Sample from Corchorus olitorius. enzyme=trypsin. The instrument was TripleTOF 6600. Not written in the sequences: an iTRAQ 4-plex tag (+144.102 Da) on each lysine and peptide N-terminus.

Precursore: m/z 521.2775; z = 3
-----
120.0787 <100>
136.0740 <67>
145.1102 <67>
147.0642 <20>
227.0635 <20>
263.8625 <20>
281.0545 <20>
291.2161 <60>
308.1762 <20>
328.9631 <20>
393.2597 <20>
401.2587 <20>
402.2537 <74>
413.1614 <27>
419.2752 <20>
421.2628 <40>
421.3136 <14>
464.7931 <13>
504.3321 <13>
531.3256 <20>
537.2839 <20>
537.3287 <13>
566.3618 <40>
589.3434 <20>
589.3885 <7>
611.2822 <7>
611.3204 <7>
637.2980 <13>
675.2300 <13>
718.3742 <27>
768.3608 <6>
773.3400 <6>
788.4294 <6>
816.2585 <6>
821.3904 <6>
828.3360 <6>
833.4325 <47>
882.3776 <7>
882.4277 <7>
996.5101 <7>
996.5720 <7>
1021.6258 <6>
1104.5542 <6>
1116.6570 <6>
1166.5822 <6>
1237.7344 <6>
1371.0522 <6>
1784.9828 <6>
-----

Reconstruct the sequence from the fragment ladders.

Precursor record: m/z 521.2775 | charge 3+ | neutral mass 1560.811 Da.

y ions, from the C-terminus, starting at water plus a proton (19.018):
y1 291.2161: +272.1983 = K(+144.10)
y2 419.2752: +128.0591 = Q
y3 566.3618: +147.0866 = F
Difference between MH+ and the last y ion: 995.46 = a gap of unknown composition

The b series is read from the N-terminus and starts from a proton (1.007):
b1 308.1762: +307.1689 = Y with the terminal +144.10
b2 421.2628: +113.0866 = L/I
b4 589.3434: +168.0806 = a mass that would fit A + P
b5 718.3742: +129.0308 = E

Between the cleavages of b 718.3742 and y 566.3618, by the precursor mass: 278.09 = a mass that would fit D + Y, or F + M, or M + M(+15.99)

Together the steps give YL{168.0806}E{278.09}FQK, with each open stretch written as its mass. Any L could be I.

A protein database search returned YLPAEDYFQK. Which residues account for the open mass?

Gap 168.0806 -> PA (168.090)
Gap 278.09 -> DY (278.090)
Peptide mass: 1560.807 Da (calculated).

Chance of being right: 99%
Identified fragments: {"Imm-F": 120.0787, "Imm-Y": 136.0740, "intact tag": 145.1102, "y1": 291.2161, "b1": 308.1762, "a2": 393.2597, "y2-17": 402.2537, "y2": 419.2752, "b2": 421.2628, "y3": 566.3618, "b4": 589.3434, "b5": 718.3742, "b6": 833.4325, "b7": 996.5101}